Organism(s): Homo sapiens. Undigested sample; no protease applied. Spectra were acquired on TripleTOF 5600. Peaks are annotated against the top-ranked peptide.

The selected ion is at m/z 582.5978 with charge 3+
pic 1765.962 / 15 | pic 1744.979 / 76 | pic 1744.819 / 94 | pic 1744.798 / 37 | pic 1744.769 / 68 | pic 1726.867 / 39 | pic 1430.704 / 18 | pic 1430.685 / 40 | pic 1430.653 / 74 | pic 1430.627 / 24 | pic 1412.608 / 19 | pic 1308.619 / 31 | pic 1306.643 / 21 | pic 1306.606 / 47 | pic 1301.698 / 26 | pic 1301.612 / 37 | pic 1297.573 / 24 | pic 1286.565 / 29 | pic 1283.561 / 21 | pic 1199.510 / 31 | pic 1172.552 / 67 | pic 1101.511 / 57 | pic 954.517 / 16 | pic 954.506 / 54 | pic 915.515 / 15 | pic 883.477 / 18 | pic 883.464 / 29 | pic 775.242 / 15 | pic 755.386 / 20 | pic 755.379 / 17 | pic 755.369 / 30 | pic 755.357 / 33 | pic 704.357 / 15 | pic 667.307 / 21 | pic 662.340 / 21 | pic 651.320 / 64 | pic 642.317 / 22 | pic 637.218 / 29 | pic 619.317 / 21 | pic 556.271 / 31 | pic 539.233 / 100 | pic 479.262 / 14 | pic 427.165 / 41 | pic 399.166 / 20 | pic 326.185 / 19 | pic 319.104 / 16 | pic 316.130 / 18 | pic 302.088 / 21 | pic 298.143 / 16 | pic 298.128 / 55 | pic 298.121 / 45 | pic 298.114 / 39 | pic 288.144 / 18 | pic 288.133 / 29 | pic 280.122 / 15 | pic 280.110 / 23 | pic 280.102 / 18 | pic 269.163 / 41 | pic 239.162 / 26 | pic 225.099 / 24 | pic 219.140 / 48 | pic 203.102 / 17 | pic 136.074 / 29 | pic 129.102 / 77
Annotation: 269.163 y2 +HL; 326.185 y3 +G; 556.271 y5 +ET; 755.369 y7 +AQ; 883.464 y8 +K; 954.506 y9 +A; 1172.552 y11 +AM[Oxidation]; 1301.612 y12 +E; 651.320 y12++; 1430.653 y13 +E; 316.130 b2 +EW; 667.307 y6-NH3; 619.317 y12-CH4SO++; 642.317 y12-H2O++; 298.121 b2-H2O; 427.165 b3-H2O; 288.133 a2
Assignment: EWEEAM[Oxidation]AKAQETGHL
Assignment confidence: near certain, 99%
Lower-ranked matches: n/a
Modifications: oxidation on M6; Chemical formula: C74H112N20O27S; Calculated monoisotopic mass: 1744.7726 Da; Precursor error: -0.6 ppm; Matched intensity: 30%; From protein: LIM domain only protein 7 (LMO7, Q8WWI1); Residues: 1103-1117; Neutral mass: 1744.772 Da; Stretches of unproven order: E1-W2, A5-M6, A9-Q10, E11-T12, H14-L15